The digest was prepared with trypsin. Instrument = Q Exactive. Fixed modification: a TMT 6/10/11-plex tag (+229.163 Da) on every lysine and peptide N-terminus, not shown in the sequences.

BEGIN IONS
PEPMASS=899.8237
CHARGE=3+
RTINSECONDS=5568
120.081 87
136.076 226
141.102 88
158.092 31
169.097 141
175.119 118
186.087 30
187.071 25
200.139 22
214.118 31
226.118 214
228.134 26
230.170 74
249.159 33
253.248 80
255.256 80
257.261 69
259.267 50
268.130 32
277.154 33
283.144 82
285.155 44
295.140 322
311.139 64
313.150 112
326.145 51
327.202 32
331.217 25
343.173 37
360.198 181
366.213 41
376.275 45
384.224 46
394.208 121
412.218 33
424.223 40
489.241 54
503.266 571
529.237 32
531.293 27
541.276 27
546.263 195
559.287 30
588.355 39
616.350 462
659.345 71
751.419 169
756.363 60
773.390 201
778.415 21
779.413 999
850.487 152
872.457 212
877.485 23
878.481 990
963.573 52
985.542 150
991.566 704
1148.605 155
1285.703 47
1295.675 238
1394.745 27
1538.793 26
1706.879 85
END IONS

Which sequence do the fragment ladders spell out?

The precursor, m/z 899.8237 with charge state 3+, has neutral mass 2696.449 Da.

y series, reading in from the C-terminus, initial value water plus a proton (19.018):
y1 175.119: +156.101 = R
y3 360.198: +185.079 = a gap, perhaps A + N, or G + Q
y4 489.241: +129.043 = E
y5 546.263: +57.022 = G
y6 659.345: +113.082 = L/I
y7 773.390: +114.045 = N
y8 872.457: +99.067 = V
y9 985.542: +113.085 = L/I
y10 1148.605: +163.063 = Y
y11 1295.675: +147.070 = F
y12 1394.745: +99.070 = V
y14 1538.793: +144.048 = a gap, perhaps G + S
y16 1706.879: +168.086 = a gap, perhaps A + P
MH+ exceeds the last y ion by 990.58, corresponding to residues not identified by this step

Starting from a proton (1.007), the b series reads from the N-terminus:
b1 331.217: +330.210 = T with the terminal +229.16
b3 503.266: +172.049 = a gap, perhaps D + G
b4 616.350: +113.084 = L/I
b5 779.413: +163.063 = Y
b6 878.481: +99.068 = V
b7 991.566: +113.085 = L/I

That gives T{172.049}LYVL{168.086}{144.048}VFYLVNLGE{185.079}R; these steps do not settle the rest. L stands for leucine or isoleucine, which have the same mass.

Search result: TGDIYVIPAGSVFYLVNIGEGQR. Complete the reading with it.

GD accounts for the 172.049 gap (calc. 172.048).
PA accounts for the 168.086 gap (calc. 168.090).
GS accounts for the 144.048 gap (calc. 144.053).
GQ accounts for the 185.079 gap (calc. 185.080).
Total: 2696.438 Da calculated, 2696.449 Da from the precursor.

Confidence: high
What each peak is:
120.081  imm. F
136.076  imm. Y
141.102  int PA-CO
158.092  y1-NH3
169.097  int PA
175.119  y1
186.087  int GQ
187.071  int GE
200.139  int NI-CO
214.118  int VN
226.118  int PAG
228.134  int NI
230.170  whole tag
249.159  int IY-CO
277.154  int IY
283.144  int FY-CO
285.155  int NIG
311.139  int FY
313.150  int PAGS
327.202  int LVN
331.217  b1
343.173  y3-NH3
360.198  y3
384.224  int VNIG
412.218  int PAGSV
424.223  int FYL
489.241  y4
503.266  b3
529.237  y5-NH3
546.263  y5
559.287  int PAGSVF
588.355  a4
616.350  b4
659.345  y6
751.419  a5
756.363  y7-NH3
773.390  y7
779.413  b5
850.487  a6
872.457  y8
878.481  b6
963.573  a7
985.542  y9
991.566  b7
1148.605  y10
1285.703  b11-H2O
1295.675  y11
1394.745  y12
1538.793  y14
1706.879  y16